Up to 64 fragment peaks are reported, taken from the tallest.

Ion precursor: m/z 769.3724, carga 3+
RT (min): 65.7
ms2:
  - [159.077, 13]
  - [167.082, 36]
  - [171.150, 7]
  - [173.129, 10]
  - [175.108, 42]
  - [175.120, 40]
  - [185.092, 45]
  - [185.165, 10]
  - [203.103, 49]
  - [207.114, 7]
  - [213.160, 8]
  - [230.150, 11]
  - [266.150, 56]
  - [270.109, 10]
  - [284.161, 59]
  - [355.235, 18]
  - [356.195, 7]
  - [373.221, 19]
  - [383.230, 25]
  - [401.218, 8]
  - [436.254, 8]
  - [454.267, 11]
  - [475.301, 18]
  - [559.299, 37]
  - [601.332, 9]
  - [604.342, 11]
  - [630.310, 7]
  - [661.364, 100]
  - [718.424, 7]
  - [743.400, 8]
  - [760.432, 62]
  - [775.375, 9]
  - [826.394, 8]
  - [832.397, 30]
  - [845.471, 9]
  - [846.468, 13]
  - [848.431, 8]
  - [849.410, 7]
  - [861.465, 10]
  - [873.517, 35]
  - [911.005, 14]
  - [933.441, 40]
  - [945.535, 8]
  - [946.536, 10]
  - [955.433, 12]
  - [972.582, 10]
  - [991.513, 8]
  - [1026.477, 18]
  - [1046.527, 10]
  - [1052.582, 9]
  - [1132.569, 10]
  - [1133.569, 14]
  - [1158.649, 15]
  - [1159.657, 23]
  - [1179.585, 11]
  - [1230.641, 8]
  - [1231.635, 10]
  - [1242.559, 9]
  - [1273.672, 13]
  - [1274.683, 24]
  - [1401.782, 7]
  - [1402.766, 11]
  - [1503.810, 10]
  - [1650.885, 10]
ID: IM[Oxidation]QSHAAAEAFSITGTDWPTR (good)
Modified residues: oxidation on M2; Molecular formula: C100H152N28O33S; Theoretical neutral mass: 2305.0797 Da; Mass error: +6.8 ppm; Cleavages seen: 11 of 20; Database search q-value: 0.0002; Observed mass: 2305.095 Da; Residues whose order the peaks leave open: I1-A8, T16-D17, P19-T20
Ion assignments: 175.120 = y1; 933.441 = y8; 559.299 = y4; 832.397 = y7; 373.221 = y3; 1026.477 = b10; 1133.569 = y10; 955.433 = b9; 1046.527 = y9; 775.375 = y6; 1242.559 = b12-H2O; 826.394 = b8; 356.195 = y3-NH3
Likely interfering peptide: TTPSVVAFTKDGEVLVGETAKR, charge 3, m/z 769.09; its peaks: 203.103 = b2; 475.301 = y4; 604.342 = y5; 661.364 = y6; 760.432 = y7; 873.517 = y8; 972.582 = y9; 1158.649 = y11; 1273.672 = y12; 1401.782 = y13

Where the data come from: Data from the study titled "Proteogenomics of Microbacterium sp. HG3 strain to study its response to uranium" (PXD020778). The sample analysed here came from Microbacterium sp. Recorded for this sample: strain: HG3. Proteins were cut into peptides with trypsin. Instrument = Q Exactive HF.